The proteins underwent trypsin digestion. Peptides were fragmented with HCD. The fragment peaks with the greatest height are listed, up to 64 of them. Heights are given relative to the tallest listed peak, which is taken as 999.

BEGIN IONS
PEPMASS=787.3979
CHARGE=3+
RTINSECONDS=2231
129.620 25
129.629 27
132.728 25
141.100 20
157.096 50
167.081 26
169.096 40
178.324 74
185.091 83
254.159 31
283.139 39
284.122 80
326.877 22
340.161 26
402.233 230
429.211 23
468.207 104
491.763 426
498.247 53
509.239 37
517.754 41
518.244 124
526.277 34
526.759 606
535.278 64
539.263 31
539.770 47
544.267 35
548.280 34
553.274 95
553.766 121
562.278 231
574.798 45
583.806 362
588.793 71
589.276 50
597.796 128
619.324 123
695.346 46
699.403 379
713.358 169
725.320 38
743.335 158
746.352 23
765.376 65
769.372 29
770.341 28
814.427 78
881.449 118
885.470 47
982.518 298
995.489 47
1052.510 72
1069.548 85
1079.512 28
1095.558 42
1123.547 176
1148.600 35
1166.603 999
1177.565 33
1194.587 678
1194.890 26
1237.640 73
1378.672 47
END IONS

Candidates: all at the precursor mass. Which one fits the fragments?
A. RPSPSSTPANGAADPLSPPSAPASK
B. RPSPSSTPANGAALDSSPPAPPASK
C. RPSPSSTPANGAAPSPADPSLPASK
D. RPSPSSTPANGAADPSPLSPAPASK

C (RPSPSSTPANGAAPSPADPSLPASK). The b and y ions that match come to 16 for A, 16 for B, 24 for C and 16 for D.

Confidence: confident
What each peak is:
m/z 141.100: PA-CO internal
m/z 157.096: PS-CO internal
m/z 167.081: PS-H2O internal
m/z 169.096: PA internal
m/z 185.091: PS internal
m/z 254.159: b2
m/z 283.139: PAN internal
m/z 284.122: PAD internal
m/z 340.161: PANG internal
m/z 402.233: y4
m/z 468.207: PSPAD internal
m/z 491.763: y10(2+)
m/z 498.247: b10(2+)
m/z 517.754: b11-H2O(2+)
m/z 518.244: b11-NH3(2+)
m/z 526.277: y11-H2O(2+)
m/z 526.759: b11(2+)
m/z 535.278: y11(2+)
m/z 553.274: b12-H2O(2+)
m/z 553.766: b12-NH3(2+)
m/z 562.278: b12(2+)
m/z 574.798: y12-H2O(2+)
m/z 583.806: y12(2+)
m/z 588.793: b13-H2O(2+)
m/z 589.276: b13-NH3(2+)
m/z 597.796: b13(2+)
m/z 619.324: y13(2+)
m/z 695.346: b7-H2O
m/z 699.403: y7
m/z 713.358: b7
m/z 765.376: b17-NH3(2+)
m/z 814.427: y8
m/z 881.449: b9
m/z 885.470: y9
m/z 982.518: y10
m/z 995.489: b10
m/z 1052.510: b11
m/z 1069.548: y11
m/z 1095.558: a12
m/z 1123.547: b12
m/z 1148.600: y12-H2O
m/z 1166.603: y12
m/z 1177.565: b13-NH3
m/z 1194.587: b13
m/z 1237.640: y13
m/z 1378.672: b15